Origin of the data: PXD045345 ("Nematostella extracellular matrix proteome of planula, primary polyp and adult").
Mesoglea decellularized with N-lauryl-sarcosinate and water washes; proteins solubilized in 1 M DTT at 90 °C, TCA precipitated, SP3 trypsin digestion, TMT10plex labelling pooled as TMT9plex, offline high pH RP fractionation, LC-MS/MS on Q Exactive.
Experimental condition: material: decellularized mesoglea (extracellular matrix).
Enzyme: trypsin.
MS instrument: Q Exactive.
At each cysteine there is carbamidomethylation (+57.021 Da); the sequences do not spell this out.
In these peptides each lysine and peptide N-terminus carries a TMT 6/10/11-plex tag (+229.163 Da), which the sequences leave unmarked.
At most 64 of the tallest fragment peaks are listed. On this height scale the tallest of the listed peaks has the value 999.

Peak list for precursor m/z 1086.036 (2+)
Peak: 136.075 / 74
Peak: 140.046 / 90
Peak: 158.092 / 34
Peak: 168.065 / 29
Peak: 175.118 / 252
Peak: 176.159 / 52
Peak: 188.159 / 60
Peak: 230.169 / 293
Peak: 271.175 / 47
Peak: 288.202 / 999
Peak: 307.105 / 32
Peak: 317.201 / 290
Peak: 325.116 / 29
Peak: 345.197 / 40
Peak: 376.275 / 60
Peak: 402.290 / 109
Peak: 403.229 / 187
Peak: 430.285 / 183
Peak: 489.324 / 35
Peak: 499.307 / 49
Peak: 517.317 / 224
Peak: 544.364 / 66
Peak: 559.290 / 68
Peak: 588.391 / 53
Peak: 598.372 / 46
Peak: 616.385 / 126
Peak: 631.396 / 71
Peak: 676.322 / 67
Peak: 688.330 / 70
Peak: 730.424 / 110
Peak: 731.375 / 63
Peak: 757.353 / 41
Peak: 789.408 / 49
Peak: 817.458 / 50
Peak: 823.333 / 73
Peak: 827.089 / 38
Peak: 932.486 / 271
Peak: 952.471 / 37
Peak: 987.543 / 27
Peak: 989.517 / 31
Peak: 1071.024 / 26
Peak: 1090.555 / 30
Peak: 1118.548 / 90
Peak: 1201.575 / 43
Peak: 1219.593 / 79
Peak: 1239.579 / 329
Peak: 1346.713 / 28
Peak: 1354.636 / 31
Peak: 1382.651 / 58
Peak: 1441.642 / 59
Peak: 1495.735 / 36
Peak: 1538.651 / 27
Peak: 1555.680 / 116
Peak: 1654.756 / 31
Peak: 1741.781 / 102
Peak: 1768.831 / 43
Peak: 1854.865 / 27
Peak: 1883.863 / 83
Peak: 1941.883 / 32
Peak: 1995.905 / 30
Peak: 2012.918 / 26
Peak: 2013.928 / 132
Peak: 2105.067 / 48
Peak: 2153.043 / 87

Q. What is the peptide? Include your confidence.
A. SISVNSDGETYLSADDLR
ID confidence: 99%

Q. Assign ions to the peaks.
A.
136.075,imm Y
158.092,y1-NH3
175.118,y1
230.169,tag ion
271.175,y2-NH3
288.202,y2
317.201,b1
402.290,a2
403.229,y3
430.285,b2
489.324,a3
499.307,b3-H2O
517.317,b3
588.391,a4
598.372,b4-H2O
616.385,b4
676.322,y6
730.424,b5
789.408,y7
817.458,b6
932.486,b7
952.471,y8
1090.555,a9
1118.548,b9
1201.575,b10-H2O
1219.593,b10
1239.579,y11
1382.651,b11
1441.642,y13
1495.735,b12
1538.651,y14-NH3
1555.680,y14
1654.756,y15
1741.781,y16
1768.831,b15
1854.865,y17
1883.863,b16

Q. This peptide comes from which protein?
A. Serine/threonine-protein phosphatase 2A 55 kDa regulatory subunit B (NEMVEDRAFT_v1g192352, A7SQ97), residues 180 to 197.

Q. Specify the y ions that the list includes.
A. y1, y2, y3, y6, y7, y8, y11, y13, y14, y15, y16 and y17.

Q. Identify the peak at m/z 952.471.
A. The ion at m/z 952.471 is y8, corresponding to the last 8 residues (YLSADDLR), charge 1+.